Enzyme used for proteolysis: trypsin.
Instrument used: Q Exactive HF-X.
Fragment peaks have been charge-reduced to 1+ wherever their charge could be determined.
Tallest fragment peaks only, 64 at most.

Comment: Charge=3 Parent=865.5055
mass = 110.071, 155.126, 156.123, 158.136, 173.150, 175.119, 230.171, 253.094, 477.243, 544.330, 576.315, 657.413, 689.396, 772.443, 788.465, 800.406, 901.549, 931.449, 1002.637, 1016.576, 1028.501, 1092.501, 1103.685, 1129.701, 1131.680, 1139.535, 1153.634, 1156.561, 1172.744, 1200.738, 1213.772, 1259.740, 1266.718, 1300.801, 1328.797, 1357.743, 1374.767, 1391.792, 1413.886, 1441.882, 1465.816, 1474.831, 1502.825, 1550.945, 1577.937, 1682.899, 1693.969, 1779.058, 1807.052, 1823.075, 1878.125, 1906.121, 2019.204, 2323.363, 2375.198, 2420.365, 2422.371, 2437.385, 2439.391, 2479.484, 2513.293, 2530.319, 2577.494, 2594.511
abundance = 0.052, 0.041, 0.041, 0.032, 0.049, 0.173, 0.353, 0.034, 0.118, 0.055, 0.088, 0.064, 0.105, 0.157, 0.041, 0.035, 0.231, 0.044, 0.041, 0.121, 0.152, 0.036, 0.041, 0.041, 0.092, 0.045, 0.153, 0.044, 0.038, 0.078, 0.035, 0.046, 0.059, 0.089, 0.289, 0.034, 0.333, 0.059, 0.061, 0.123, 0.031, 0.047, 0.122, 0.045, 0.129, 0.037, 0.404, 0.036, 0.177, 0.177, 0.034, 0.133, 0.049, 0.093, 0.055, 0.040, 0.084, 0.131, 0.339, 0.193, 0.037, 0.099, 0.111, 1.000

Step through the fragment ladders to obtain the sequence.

Precursor m/z 865.5055 at 3+ works out to 2593.495 Da neutral mass.

y series (read from the C-terminus; start 19.018, water plus a proton):
y1 175.119: +156.101 = R
y(n) 477.243: +302.124 = residues left unassigned
y(n) 576.315: +99.072 = V
y(n) 689.396: +113.081 = L/I
y(n) 788.465: +99.069 = V
y(n) 901.549: +113.084 = L/I
y(n) 1016.576: +115.027 = D
y(n) 1153.634: +137.058 = H
y(n) 1266.718: +113.084 = L/I
y(n) 1465.816: +199.098 = a gap that could be A + Q
y(n) 1823.075: +357.259 = K(+229.16)
y(n) 2479.484: +656.409 = residues left unassigned
Whole peptide (MH+) minus the last y ion: 115.02 = D

b series, read from the N-terminus, beginning at a proton (1.007):
b(n) 544.330: +543.323 = a gap that could be K(+229.16) + W
b(n) 657.413: +113.083 = L/I
b(n) 772.443: +115.030 = D
b(n) 1129.701: +357.258 = K(+229.16)
b(n) 1200.738: +71.037 = A
b(n) 1328.797: +128.059 = Q
b(n) 1441.882: +113.085 = L/I
b(n) 1693.969: +252.087 = a gap that could be D + H
b(n) 1807.052: +113.083 = L/I
b(n) 1906.121: +99.069 = V
b(n) 2019.204: +113.083 = L/I

Given the precursor mass, the b ion at 544.330 and the y ion at 2479.484 break bonds that are 428.30 apart: a gap that could be A + K(+229.16)

Combined: D[428.30]LDK[TMT6plex]AQLHDLVLV[302.124]R. These steps give only the mass of each gap. Read L as L or I.

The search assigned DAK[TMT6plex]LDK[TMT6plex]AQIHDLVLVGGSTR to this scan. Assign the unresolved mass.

428.30 Da is AK[TMT6plex], whose residues add up to 428.295.
302.124 Da is GGST, whose residues add up to 302.123.
Peptide mass: 2593.496 Da (calculated).

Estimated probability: 99%
Ion assignments:
175.119,y1
477.243,y5
576.315,y6
689.396,y7
788.465,y8
901.549,y9
1016.576,y10
1153.634,y11
1266.718,y12
1465.816,y14
1823.075,y15
2479.484,y19
544.330,b3
657.413,b4
772.443,b5
1129.701,b6
1200.738,b7
1328.797,b8
1441.882,b9
1693.969,b11
1807.052,b12
1906.121,b13
2019.204,b14
1172.744,a7
1300.801,a8
1413.886,a9
1779.058,a12
1878.125,a13
2594.511,precursor
253.094,internal HD
110.071,immonium H
230.171,whole tag